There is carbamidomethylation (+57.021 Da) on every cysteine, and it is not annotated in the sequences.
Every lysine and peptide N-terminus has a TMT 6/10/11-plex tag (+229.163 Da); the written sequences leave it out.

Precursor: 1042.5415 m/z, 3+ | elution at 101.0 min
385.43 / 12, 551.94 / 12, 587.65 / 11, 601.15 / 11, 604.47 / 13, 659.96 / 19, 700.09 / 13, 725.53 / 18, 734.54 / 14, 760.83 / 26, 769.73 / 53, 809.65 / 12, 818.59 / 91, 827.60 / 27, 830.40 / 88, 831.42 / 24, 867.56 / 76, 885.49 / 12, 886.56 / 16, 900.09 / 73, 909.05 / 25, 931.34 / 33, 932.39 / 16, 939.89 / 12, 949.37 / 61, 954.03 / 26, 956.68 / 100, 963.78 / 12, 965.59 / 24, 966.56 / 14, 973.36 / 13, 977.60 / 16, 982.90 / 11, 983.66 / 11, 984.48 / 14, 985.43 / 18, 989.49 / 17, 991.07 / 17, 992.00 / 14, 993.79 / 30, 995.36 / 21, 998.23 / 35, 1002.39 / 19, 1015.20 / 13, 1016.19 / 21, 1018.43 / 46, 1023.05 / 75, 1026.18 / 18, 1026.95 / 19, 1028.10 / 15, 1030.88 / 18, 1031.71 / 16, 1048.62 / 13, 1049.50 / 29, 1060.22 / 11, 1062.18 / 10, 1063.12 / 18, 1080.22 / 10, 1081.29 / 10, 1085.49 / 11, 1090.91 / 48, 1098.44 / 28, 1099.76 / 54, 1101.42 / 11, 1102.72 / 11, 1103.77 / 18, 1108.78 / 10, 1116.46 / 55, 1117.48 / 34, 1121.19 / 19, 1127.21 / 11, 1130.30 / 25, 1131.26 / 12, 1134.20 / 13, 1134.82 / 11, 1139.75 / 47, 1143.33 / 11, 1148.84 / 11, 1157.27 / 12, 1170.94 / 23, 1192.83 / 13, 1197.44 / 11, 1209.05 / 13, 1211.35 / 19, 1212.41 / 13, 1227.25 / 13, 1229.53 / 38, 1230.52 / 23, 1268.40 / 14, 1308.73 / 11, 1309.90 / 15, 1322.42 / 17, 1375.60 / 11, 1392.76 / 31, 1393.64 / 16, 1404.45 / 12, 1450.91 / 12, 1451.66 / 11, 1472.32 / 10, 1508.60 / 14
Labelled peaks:
m/z 385.43: b3-H3PO4^2
m/z 551.94: b6-H3PO4^2
m/z 659.96: b8-H3PO4^2
m/z 725.53: b9-H3PO4^2
m/z 760.83: b10-H3PO4^2
m/z 818.59: b11-H3PO4^2
m/z 830.40: y8
m/z 831.42: y8 iso1
m/z 867.56: b3 or b11^2
m/z 900.09: b12-H3PO4^2
m/z 931.34: y9
m/z 932.39: y9 iso1
m/z 949.37: b12^2
m/z 956.68: b13-H3PO4^2
m/z 965.59: b5-H3PO4
m/z 966.56: b5-H3PO4 iso1
m/z 984.48: y10-H2O or b23^3
m/z 985.43: y10-NH3
m/z 1002.39: y10
m/z 1098.44: b15^2 or y11-H2O
m/z 1099.76: b16-H3PO4^2
m/z 1102.72: b6-H3PO4
m/z 1116.46: y11
m/z 1117.48: y11 iso1
m/z 1130.30: y21^2
m/z 1139.75: b16-H2O^2
m/z 1229.53: y12
m/z 1230.52: y12 iso1
m/z 1392.76: y13
m/z 1393.64: y13 iso1
m/z 1404.45: b21^2
Best match: KLS[Phospho]PVHSEMADYINATPSTLLGSR
Match confidence: moderate
Other contenders: KLSPVHS[Phospho]EMADYINATPSTLLGSR, very low
Protein's organism: Homo sapiens

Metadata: This one is from Homo sapiens. Sample details: strain: HEK293T; material: cells; extract: phosphopeptide enrichment (Fe-NTA); fraction: 1. Cleavage enzyme: trypsin. Setup: Orbitrap Fusion Lumos, CID. Fragments were measured at unit resolution, so match them within 0.5 m/z.